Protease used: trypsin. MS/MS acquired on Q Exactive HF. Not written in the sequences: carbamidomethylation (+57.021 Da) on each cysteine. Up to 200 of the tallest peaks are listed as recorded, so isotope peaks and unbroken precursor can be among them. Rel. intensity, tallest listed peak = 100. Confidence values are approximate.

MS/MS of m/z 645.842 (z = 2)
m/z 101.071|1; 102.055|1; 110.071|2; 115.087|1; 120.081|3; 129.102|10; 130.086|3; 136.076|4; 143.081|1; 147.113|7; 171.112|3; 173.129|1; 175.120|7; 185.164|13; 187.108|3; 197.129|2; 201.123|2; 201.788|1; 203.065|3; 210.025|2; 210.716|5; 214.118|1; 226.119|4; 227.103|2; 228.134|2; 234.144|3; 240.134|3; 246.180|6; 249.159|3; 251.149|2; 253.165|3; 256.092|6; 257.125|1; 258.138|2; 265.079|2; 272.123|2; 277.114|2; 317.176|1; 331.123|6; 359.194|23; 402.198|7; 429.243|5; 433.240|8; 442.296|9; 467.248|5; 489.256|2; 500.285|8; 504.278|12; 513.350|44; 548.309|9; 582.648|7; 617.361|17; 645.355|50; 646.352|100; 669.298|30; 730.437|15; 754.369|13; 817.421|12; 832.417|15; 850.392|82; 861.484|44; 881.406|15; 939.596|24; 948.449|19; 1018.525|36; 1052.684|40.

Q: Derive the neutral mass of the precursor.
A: Evaluating 2 × (m/z − 1.00728) gives 1289.669 Da.

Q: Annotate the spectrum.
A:
147.113,y1
234.144,y2
433.240,y4
504.278,y5
617.361,y6
730.437,y7
861.484,y8
203.065,b2
331.123,b4
129.102,y1-H2O
130.086,y1-NH3
500.285,y10-H2O^2
256.092,b3-H2O
228.134,internal AGV
101.071,immonium Q

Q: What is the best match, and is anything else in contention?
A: DSAGVMILAAQSK
Posterior probability: 99%
Other possibilities: none
Probable second peptide in the scan: LVSGGTDNHIVLVDLRPK, charge 3, m/z 645.03; its peaks: y4 513.350, b9 881.406, y8 939.596, y9 1052.684